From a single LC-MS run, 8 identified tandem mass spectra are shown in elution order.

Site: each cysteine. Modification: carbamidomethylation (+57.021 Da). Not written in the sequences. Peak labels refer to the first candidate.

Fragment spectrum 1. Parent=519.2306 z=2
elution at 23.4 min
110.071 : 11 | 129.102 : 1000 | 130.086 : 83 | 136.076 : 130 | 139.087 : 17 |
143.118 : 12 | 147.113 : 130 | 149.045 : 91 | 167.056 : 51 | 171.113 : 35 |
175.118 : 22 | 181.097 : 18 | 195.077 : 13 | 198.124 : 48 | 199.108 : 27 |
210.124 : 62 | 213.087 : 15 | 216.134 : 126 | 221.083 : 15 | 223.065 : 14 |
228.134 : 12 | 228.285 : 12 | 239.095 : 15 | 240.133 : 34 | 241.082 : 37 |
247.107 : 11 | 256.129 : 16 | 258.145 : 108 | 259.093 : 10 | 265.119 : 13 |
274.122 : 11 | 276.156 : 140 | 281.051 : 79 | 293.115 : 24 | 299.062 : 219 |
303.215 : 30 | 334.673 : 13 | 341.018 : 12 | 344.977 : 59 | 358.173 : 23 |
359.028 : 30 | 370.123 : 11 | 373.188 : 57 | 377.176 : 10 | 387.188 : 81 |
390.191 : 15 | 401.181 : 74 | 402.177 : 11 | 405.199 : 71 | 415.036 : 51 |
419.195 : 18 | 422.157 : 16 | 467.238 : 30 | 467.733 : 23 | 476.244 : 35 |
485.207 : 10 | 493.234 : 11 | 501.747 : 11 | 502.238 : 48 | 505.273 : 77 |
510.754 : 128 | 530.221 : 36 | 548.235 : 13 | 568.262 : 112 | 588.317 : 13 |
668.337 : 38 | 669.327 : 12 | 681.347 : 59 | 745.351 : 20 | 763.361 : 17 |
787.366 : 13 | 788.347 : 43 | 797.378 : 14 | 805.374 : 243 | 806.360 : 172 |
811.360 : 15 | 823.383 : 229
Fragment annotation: y1-18 129.10, imm(Y) 136.08, y1 147.11, y1-17 130.09, y4 505.27, y5 668.34, b2 241.08, y2 303.22, a2 213.09, y6-18(2+) 390.19, y6 797.38, y5(2+) 334.67, b3 370.12
ID: [Gln->pyro-Glu]-QEEYSDRK
Confidence: 0.90
Not ruled out: none found
PTMs: cyclisation to pyroglutamate on the N-terminus
Precursor neutral mass: 1036.447 Da

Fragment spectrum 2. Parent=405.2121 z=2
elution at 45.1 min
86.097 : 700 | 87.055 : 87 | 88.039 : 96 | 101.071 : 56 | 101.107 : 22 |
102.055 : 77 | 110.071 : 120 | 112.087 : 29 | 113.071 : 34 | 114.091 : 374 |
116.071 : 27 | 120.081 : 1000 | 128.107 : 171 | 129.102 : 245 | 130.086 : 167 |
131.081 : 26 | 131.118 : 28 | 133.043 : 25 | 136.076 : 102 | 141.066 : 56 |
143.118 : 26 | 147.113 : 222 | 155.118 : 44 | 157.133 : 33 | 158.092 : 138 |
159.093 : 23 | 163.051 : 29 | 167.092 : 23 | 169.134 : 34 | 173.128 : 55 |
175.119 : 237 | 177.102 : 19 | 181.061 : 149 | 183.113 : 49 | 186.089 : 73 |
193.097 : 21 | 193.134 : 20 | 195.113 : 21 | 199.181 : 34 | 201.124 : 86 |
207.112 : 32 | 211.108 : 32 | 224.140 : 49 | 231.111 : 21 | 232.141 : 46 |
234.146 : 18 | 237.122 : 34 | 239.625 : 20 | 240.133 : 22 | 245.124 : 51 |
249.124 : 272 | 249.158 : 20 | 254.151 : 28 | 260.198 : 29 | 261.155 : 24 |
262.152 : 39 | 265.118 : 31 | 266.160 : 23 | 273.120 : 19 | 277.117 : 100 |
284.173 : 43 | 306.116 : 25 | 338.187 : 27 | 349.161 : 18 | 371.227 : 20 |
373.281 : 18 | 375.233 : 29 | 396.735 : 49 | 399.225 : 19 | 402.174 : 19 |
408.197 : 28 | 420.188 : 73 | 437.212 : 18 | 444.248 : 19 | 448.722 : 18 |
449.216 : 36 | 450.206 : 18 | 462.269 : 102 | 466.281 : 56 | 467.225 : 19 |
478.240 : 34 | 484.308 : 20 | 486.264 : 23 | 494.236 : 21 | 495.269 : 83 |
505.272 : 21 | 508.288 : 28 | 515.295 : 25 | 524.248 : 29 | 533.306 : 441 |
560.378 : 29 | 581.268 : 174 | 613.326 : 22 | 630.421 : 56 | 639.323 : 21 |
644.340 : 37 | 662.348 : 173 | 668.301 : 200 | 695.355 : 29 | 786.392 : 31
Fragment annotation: imm(F) 120.08, imm(L/I) 86.10, y5 533.31, a2 249.12, y1 175.12, y6 662.35, y1-17 158.09, y4 462.27, b2 277.12, internal SL 201.12, imm(E) 102.06, internal SL-28 173.13, y2-17 245.12, internal SL-18 183.11, y2 262.15, y6-18 644.34, imm(R-17) 112.09, y3 375.23, y5-18 515.30
ID: FEASLSR
Confidence: 0.99
Not ruled out: none found
PTMs: none
Precursor neutral mass: 808.410 Da

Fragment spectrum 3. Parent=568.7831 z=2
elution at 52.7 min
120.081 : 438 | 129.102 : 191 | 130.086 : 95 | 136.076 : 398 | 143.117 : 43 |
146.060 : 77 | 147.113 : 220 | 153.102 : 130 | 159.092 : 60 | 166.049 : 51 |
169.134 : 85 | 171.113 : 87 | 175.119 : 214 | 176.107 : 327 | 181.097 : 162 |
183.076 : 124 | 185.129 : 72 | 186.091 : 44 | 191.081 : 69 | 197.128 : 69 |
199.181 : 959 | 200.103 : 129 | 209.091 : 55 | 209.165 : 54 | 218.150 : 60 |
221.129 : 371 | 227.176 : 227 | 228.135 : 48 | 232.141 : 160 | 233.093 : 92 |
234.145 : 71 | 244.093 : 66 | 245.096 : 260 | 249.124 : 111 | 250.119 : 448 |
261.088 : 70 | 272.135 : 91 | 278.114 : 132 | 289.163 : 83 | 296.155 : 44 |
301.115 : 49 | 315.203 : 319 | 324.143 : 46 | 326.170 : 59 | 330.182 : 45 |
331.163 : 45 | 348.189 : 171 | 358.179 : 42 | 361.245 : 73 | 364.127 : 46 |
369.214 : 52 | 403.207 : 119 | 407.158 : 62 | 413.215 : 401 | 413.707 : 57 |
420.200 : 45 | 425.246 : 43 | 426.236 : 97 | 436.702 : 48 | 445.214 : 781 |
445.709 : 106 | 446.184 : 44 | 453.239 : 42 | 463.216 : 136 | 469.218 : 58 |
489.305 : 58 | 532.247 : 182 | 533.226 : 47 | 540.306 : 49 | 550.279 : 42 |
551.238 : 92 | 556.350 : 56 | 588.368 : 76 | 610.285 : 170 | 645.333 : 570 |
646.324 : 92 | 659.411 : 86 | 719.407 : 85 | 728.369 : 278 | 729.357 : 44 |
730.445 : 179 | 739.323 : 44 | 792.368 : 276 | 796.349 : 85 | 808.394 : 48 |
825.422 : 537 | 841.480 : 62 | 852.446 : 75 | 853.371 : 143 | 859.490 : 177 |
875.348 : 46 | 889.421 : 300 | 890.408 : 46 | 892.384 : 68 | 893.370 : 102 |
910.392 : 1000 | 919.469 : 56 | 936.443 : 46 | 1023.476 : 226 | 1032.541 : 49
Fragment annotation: y9 910.39, a2 199.18, imm(F) 120.08, b2 227.18, y10 1023.48, y1 147.11, y1-18 129.10, y3 348.19, y5 610.29, y8 853.37, y4 463.22, y9-17 893.37, y1-17 130.09, y7 796.35, y2 234.15, y9-18 892.38, internal GGE 244.09, b2-18 209.17, internal GGGE 301.12, internal LGG 228.14, y3-17 331.16, y3-18 330.18, y6 739.32, y4-17 446.18
ID: ILGGGEFDNSK
Confidence: 0.99
Not ruled out: none found
PTMs: none
Precursor neutral mass: 1135.552 Da

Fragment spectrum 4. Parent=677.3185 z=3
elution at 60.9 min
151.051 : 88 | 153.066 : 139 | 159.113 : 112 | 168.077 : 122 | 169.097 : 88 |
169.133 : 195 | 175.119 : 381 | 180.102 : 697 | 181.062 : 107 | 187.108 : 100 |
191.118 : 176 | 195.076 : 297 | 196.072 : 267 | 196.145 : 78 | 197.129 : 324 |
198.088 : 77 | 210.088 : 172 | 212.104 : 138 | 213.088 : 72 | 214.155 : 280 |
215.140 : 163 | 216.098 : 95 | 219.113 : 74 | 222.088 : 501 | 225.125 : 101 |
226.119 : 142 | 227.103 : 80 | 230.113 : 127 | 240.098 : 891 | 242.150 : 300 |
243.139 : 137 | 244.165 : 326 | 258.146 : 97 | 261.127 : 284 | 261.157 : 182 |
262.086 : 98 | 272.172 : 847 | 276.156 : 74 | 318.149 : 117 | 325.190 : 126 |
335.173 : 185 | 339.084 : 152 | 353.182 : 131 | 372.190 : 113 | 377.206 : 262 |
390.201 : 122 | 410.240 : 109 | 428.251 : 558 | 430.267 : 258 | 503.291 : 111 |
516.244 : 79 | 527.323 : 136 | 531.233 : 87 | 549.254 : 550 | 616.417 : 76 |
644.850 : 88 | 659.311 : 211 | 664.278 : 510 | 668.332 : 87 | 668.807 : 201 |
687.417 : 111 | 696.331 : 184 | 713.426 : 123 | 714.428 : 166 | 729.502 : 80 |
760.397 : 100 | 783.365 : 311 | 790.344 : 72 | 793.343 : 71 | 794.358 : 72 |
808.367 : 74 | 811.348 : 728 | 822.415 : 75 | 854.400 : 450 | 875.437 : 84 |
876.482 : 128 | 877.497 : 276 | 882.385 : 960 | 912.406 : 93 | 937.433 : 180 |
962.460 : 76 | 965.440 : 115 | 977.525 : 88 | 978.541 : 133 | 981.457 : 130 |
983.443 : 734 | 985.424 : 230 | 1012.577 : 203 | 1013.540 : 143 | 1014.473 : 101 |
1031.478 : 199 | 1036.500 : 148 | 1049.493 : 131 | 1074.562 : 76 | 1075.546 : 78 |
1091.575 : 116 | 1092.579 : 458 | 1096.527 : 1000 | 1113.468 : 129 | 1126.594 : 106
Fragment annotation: y8 882.39, y7 811.35, y3-18(2+) 180.10, y5 549.25, y6 664.28, b2 242.15, a2 214.16, y3 377.21, b9-18 1031.48, b9 1049.49, y9 981.46, b6-17(2+) 372.19, b2-17 225.13, b6 760.40, y2-18 258.15, b7 875.44, b9-18(2+) 516.24, b8 962.46, y2 276.16, y7-18 793.34
ID: LQNKFEDSSVAFDGDTEK
Confidence: 0.99
Not ruled out: none found
PTMs: none
Precursor neutral mass: 2028.934 Da
Probably mixed in: IM[Oxidation]NTYSVVPSPK [z=2] - y2 244.17, b2 261.13, y4 428.25, y5 527.32, y7 713.43, y8 876.48, y10 1091.58

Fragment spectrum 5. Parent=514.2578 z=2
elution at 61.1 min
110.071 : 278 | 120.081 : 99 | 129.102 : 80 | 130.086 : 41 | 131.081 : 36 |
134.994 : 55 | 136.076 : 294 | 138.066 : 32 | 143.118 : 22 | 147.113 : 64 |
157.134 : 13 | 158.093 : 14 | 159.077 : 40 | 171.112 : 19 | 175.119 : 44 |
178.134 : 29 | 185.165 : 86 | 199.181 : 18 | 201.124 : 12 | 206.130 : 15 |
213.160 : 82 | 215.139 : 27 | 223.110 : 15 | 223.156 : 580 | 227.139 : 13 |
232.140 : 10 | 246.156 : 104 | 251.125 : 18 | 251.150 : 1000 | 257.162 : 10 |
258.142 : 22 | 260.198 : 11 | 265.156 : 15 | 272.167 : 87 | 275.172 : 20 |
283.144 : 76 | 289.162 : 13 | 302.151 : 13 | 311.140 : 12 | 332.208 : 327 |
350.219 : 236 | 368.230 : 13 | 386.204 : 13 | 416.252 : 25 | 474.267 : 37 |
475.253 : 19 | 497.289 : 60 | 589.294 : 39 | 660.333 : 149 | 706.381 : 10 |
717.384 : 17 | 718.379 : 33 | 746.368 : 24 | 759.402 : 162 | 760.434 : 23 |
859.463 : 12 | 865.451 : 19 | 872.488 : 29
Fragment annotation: imm(Y) 136.08, imm(F) 120.08, y1-18 129.10, a2 283.14, y1 147.11, y1-17 130.09, y2-17 258.14, y2 275.17, y4 475.25, y6 717.38, y3-18 386.20, b2 311.14, y2-18 257.16
ID: YFELAEQK
Confidence: 0.90
Not ruled out: none found
PTMs: none
Precursor neutral mass: 1026.501 Da

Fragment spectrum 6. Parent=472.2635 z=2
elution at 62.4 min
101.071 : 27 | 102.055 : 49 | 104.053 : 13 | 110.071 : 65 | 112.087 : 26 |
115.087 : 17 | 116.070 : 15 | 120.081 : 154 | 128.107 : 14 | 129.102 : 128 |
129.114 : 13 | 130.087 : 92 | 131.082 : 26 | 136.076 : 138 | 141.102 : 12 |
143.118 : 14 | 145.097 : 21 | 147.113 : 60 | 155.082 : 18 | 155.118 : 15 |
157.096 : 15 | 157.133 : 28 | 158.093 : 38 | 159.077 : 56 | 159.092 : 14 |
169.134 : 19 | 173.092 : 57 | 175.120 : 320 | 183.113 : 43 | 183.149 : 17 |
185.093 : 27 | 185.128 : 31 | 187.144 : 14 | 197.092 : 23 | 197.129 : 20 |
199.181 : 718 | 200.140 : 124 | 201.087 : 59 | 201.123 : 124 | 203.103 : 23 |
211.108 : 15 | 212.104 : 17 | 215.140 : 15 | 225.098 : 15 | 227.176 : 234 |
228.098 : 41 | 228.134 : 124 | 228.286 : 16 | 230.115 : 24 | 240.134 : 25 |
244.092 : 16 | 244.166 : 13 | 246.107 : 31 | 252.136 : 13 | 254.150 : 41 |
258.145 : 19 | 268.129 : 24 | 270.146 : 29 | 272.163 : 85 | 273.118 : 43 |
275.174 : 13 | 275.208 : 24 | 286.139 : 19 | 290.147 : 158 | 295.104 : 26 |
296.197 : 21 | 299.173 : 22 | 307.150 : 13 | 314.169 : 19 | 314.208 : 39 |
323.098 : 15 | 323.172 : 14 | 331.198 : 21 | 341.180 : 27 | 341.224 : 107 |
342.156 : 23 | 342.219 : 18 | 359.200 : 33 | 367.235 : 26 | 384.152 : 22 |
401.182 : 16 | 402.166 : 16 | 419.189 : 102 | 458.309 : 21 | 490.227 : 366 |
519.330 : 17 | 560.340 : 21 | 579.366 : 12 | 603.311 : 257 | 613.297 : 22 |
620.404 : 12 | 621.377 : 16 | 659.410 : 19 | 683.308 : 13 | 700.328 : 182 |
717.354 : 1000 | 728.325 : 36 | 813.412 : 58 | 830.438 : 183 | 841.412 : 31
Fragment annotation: y6 717.35, a2 199.18, y4 490.23, y1 175.12, y5 603.31, b2 227.18, y7 830.44, y6-17 700.33, y2 290.15, internal LN 228.13, internal LN-28 200.14, y3 419.19, internal AE 201.09, y7-17 813.41, internal AE-28 173.09, imm(E) 102.06, y2-17 273.12, y1-17 158.09, internal LA 185.13, internal LA-28 157.13, imm(R-17) 112.09, internal NLA 299.17, internal LAE 314.17, y3-17 402.17, y3-18 401.18, imm(R) 129.11
ID: LLNLAEDR
Confidence: 0.99
Not ruled out: none found
PTMs: none
Precursor neutral mass: 942.512 Da

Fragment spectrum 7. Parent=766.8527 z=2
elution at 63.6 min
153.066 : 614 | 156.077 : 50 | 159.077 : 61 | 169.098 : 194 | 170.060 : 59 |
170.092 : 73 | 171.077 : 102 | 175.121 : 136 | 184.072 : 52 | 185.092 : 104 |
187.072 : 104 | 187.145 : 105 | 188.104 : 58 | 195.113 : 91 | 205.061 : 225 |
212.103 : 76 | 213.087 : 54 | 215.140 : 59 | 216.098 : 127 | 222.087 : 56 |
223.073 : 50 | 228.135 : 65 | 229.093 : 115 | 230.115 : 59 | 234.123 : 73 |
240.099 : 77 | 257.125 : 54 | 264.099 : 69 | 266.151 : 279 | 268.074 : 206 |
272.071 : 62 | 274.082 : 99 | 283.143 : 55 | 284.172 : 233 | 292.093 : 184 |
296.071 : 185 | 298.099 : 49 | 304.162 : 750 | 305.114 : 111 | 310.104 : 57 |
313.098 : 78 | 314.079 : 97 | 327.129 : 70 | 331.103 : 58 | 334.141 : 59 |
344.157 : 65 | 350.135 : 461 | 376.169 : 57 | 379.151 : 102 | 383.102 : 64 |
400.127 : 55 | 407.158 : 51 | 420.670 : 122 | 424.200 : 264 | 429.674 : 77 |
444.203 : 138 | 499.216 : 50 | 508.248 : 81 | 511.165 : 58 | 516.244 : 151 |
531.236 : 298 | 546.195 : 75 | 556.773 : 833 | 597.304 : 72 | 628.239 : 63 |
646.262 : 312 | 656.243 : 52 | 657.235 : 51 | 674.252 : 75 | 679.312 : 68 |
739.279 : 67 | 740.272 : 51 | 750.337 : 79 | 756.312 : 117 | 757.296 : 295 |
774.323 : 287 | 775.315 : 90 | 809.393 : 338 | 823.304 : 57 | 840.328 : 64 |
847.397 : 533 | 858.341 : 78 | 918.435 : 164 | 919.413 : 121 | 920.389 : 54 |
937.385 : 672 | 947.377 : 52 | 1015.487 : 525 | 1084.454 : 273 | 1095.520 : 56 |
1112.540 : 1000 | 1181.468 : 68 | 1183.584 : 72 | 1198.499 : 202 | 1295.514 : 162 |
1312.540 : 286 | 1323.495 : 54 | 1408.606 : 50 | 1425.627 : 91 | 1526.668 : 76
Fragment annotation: y10 1112.54, y10(2+) 556.77, y2 304.16, y7 847.40, y9 1015.49, b3 350.14, internal APP 266.15, y7(2+) 424.20, y8 918.44, y4 516.24, y1 175.12, b2 187.07, y9(2+) 508.25, y6 750.34, internal PPAPAY 597.30, y11 1183.58, y5 679.31, a2 159.08, y10-17 1095.52, y4-17 499.22
ID: DAYAPPAPAYPDER
Confidence: 0.99
Not ruled out: none found
PTMs: none
Precursor neutral mass: 1531.691 Da

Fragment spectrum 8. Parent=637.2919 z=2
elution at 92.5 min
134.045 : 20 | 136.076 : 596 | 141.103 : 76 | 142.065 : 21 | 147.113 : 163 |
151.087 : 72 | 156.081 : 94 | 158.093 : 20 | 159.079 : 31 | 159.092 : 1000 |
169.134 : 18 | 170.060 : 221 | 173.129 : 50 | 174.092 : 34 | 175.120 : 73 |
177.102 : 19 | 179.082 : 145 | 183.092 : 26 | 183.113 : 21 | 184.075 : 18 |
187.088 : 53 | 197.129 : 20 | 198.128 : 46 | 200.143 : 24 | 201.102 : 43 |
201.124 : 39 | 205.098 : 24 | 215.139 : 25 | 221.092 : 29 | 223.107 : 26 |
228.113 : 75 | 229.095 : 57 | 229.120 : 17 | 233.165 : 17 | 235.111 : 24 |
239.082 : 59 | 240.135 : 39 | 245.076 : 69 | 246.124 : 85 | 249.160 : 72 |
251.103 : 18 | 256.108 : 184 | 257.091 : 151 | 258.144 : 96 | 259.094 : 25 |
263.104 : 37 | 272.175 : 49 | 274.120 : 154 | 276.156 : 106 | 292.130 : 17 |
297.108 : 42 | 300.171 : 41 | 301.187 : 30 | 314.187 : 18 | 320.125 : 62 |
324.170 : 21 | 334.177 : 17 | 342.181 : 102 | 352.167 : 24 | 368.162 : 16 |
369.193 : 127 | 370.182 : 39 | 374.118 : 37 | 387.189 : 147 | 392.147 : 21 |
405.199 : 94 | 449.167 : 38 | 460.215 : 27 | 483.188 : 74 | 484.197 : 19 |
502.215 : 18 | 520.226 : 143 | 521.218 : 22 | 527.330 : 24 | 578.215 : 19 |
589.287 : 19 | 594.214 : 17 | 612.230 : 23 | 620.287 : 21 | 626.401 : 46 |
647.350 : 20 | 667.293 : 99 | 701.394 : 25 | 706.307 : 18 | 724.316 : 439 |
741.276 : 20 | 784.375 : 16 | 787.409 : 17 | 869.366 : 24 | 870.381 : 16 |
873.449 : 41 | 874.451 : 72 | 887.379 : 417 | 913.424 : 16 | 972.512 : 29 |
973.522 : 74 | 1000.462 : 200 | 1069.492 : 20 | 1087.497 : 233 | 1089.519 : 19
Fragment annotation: imm(W) 159.09, imm(Y) 136.08, y6 724.32, y7 887.38, y9 1087.50, y8 1000.46, b2-18 256.11, y1 147.11, b2 274.12, y3-18 387.19, y4 520.23, b3-18 369.19, y2 276.16, y5 667.29, y2-18 258.14, y3 405.20, a2 246.12, internal YGFD 483.19, internal DE 245.08, internal GFD 320.13, internal SL-28 173.13, internal SL 201.12, internal GFDE 449.17, internal DEE 374.12, internal FD 263.10, internal YG 221.09, internal EE 259.09, internal GF 205.10, internal FDE 392.15, internal SL-18 183.11, y9-18 1069.49, internal GF-28 177.10, y4-18 502.22, y6-18 706.31, internal LYG 334.18, internal YGF 368.16
ID: WSLYGFDEEK
Confidence: 0.99
Not ruled out: none found
PTMs: none
Precursor neutral mass: 1272.569 Da

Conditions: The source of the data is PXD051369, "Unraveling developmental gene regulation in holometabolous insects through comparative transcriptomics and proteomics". organism=Bombyx mori. The sample: material: whole animal; time: egg, freshly laid (white); stage: egg. Cleavage enzyme: trypsin. Fragmentation was carried out by HCD, with Orbitrap Exploris 480 as the instrument.